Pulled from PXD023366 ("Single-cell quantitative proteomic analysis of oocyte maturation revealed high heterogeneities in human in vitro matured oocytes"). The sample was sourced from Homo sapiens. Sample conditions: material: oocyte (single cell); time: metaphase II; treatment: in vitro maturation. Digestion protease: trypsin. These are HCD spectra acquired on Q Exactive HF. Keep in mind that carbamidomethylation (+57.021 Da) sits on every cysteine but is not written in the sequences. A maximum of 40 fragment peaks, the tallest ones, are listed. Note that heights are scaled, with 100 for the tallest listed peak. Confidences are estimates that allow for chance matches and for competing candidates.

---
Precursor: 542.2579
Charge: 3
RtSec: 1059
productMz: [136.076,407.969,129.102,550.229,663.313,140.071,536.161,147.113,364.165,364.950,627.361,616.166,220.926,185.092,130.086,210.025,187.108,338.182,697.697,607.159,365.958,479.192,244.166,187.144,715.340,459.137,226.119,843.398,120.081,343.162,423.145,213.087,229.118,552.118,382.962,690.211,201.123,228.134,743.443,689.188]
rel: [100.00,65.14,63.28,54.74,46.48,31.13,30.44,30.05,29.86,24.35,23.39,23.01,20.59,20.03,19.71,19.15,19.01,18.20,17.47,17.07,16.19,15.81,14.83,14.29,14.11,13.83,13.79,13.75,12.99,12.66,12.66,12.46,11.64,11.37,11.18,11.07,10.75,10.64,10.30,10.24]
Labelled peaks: y1 (147.113), y3 (364.165), y4 (479.192), y5 (550.229), y6 (663.313), y1-18 (129.102), y1-17 (130.086), y2-17 (187.108), b2-18 (226.119)
Putative peptide: DKPLKDVIIADCGK and an iron(III) ion in place of three protons (+52.911 Da), position not fixed by the fragments
Match probability: 40%
Precursor neutral mass: 1623.752 Da